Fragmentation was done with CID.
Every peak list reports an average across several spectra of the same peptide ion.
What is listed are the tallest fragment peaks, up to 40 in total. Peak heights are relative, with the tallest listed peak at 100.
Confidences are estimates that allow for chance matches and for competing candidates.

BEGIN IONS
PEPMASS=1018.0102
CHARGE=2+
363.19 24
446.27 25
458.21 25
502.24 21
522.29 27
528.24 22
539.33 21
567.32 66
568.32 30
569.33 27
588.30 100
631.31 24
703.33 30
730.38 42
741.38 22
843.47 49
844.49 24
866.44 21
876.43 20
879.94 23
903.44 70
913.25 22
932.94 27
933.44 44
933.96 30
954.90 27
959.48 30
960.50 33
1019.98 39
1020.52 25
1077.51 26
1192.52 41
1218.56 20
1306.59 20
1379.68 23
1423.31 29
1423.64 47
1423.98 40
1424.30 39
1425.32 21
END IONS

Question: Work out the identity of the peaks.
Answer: 363.19 y3 +TSR, 588.30 y5 +PQ, 703.33 y6 +D, 903.44 y8 +TV, 1077.51 y10 +SS, 1192.52 y11 +D, 932.94 y16^2, 567.32 b5, 730.38 b6 +Y, 843.47 b7 +I, 539.33 a5, 568.32 b5 13C, 933.44 y16^2 13C

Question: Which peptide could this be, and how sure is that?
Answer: LGPWLYIDSSTVDPQTSR
Confidence: high, 99%
Alternative assignments: -

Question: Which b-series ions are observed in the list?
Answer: b5, b6 and b7.